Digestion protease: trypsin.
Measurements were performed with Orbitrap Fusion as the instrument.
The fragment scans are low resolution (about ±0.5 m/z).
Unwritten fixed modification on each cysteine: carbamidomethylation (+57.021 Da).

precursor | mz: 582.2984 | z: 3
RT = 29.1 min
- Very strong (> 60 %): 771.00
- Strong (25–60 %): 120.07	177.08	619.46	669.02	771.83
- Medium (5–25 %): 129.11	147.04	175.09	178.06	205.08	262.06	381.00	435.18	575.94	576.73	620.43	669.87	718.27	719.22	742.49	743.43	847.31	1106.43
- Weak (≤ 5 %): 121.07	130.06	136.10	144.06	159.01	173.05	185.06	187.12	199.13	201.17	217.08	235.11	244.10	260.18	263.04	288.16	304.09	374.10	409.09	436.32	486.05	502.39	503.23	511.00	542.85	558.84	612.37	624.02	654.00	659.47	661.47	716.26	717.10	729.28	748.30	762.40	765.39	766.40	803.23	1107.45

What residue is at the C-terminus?
Arginine, R.

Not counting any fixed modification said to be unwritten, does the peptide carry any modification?
No.

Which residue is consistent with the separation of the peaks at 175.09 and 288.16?
The separation is 113.07, consistent with leucine or isoleucine (L/I) at residue mass 113.08.

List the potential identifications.
GFGFVSFREPADFIR (confidence 99%)

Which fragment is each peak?
175.09,y1
288.16,y2
435.18,y3
718.27,y6
847.31,y7
502.39,y8^2+
575.94,y9^2+
619.46,y10^2+
669.02,y11^2+
742.49,y12^2+
771.00,y13^2+
205.08,b2
262.06,b3
409.09,b4
729.28,b13^2+
187.12,b2-H2O
244.10,b3-H2O
177.08,a2
120.07,immonium F
436.32,y3 iso1

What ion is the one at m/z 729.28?
m/z 729.28 is due to b13^2+, that is, the first 13 residues (GFGFVSFREPADF), charge 2+.

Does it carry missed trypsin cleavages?
No cut occurred after R8, so the count is 1.

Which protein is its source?
RNA-binding protein 42 (Dmel\CG2931, Q9VND7, Drosophila melanogaster), residues 240 to 254.